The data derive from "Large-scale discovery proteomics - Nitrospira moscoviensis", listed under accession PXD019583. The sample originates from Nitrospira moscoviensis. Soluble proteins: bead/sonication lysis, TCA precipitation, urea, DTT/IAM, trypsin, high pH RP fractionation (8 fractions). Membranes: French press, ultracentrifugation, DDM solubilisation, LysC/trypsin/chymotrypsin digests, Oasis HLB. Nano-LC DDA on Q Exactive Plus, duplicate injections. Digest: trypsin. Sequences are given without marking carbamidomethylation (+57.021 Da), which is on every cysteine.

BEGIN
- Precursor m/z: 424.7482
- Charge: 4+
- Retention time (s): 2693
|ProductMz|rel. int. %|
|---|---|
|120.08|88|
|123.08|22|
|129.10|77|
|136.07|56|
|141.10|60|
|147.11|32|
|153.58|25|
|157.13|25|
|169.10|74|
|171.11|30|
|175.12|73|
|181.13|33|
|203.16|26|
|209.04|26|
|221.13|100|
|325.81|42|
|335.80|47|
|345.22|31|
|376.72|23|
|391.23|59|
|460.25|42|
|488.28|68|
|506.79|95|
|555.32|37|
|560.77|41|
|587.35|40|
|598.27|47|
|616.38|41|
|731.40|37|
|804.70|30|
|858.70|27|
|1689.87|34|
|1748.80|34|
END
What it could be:
#1 KVYPVPPAIDKEIAR [confident, 99%]
Mass error: -4.9 ppm
Intensity explained: 33%
Bonds covered: 7 of 14
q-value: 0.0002
Precursor neutral mass: 1694.964 Da
Fragment assignments:
- 506.79: y9^2
- 175.12: y1
- 488.28: b4
- 391.23: b3
- 136.07: immonium Y
- 616.38: y5
- 587.35: b5
- 731.40: y6
- 555.32: y10^2